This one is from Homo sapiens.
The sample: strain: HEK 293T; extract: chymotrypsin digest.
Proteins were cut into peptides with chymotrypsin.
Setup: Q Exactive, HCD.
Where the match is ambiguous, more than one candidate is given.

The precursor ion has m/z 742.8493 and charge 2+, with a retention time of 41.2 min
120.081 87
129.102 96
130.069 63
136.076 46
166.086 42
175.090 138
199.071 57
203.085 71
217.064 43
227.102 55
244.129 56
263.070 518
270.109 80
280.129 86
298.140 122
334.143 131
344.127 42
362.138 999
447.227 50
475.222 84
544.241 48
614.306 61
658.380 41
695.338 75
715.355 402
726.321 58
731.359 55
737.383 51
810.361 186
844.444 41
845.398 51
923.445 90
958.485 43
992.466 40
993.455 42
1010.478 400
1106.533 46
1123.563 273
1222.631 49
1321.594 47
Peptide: M[Oxidation]DVISIDKTGENF (confidence 99%)
Elemental formula: C63H101N15O24S
Precursor mass error: -1.6 ppm
Share of listed intensity explained: 71%
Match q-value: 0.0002
Measured neutral mass: 1483.684 Da
Order not fixed by the main ion series: M1-D2, K8-E11
Peak annotations:
120.081 87 immonium F
129.102 96 none
130.069 63 none
136.076 46 none
166.086 42 y1
175.090 138 none
199.071 57 b2-CH4SO
203.085 71 none
217.064 43 none
227.102 55 none
244.129 56 int. DK
263.070 518 b2
270.109 80 none
280.129 86 y2
298.140 122 b3-CH4SO
334.143 131 a3
344.127 42 b3-H2O
362.138 999 b3
447.227 50 a4
475.222 84 b4
544.241 48 b5-H2O
614.306 61 none
658.380 41 none
695.338 75 y6
715.355 402 none
726.321 58 none
731.359 55 none
737.383 51 none
810.361 186 y7
844.444 41 none
845.398 51 none
923.445 90 y8
958.485 43 none
992.466 40 y9-H2O
993.455 42 y9-NH3
1010.478 400 y9
1106.533 46 y10-NH3
1123.563 273 y10
1222.631 49 y11
1321.594 47 none